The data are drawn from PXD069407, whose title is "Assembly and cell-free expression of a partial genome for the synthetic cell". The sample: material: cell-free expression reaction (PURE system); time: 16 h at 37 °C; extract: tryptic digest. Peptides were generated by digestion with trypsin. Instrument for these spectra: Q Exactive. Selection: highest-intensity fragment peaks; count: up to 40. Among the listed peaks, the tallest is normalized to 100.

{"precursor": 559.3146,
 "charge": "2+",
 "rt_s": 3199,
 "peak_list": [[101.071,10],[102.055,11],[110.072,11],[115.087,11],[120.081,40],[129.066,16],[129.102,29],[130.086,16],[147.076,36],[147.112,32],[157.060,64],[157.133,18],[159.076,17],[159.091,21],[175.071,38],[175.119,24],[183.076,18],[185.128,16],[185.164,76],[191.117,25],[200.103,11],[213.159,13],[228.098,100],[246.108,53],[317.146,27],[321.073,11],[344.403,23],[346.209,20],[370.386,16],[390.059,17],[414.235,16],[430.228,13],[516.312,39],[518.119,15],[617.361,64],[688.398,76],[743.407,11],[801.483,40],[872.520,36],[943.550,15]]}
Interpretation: SSAAIATGLAQK (99%)
Theoretical neutral mass: 1116.6139 Da
Error: +0.7 ppm
Cleavages seen: 8 of 11
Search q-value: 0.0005
Fragment matches:
101.07: imm. Q
129.10: y1-H2O
130.09: y1-NH3
147.08: a2
147.11: y1
157.06: b2-H2O
157.13: int AI-CO
159.08: int SA
175.07: b2
185.13: int AI
200.10: int AQ
228.10: b3-H2O
246.11: b3
317.15: b4
346.21: y3
430.23: b5
516.31: y5
617.36: y6
688.40: y7
801.48: y8
872.52: y9
943.55: y10